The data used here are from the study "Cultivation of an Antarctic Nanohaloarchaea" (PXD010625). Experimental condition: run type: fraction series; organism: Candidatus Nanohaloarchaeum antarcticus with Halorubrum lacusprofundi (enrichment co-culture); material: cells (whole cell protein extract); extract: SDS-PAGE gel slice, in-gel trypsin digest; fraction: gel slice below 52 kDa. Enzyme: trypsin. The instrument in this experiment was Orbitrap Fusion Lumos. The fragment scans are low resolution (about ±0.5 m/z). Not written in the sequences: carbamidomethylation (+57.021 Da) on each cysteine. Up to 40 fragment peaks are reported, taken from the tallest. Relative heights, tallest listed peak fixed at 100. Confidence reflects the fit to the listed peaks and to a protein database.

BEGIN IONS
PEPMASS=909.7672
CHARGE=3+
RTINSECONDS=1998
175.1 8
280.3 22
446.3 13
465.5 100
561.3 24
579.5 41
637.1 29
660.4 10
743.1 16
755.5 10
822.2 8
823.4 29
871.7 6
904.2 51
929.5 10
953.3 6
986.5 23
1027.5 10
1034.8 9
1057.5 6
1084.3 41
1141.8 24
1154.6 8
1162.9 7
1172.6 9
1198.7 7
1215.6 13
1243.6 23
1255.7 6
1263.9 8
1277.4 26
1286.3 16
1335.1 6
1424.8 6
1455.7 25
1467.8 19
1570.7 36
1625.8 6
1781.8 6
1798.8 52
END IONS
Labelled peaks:
y1	175.1
y4²⁺	280.3
y8	929.5
y8²⁺	465.5
y10²⁺	579.5
y11²⁺	637.1
y13²⁺	743.1
y15²⁺	822.2
y16²⁺	871.7
y17²⁺	953.3
y18²⁺	1034.8
y19²⁺	1084.3
y20²⁺	1141.8
y23²⁺	1286.3
b4	446.3
b5	561.3
b6	660.4
b7	823.4
b8	986.5
b10	1172.6
b11	1243.6
b13	1455.7
b14	1570.7
b16	1798.8
b21²⁺	1162.9
y6-H2O	755.5
y11-NH3	1255.7
y13-NH3	1467.8
y15-NH3	1625.8
b16-NH3	1781.8
a9	1057.5
a11	1215.6
b19²⁺ or y9-NH3	1027.5
b23²⁺ or y23-H2O²⁺	1277.4
parent-H2O³⁺	904.2
Assignment: RSSDDVYYVSAPDDLDGVVDRVER - 0.99
Mods: none; Theoretical neutral mass: 2726.2784 Da; Mass error: +0.5 ppm; Bonds covered: 15 of 23; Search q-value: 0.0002; Neutral mass: 2726.280 Da; Residues the ladder does not order: S2-D4, P12-D13, L15-D16, G17-D20, V22-E23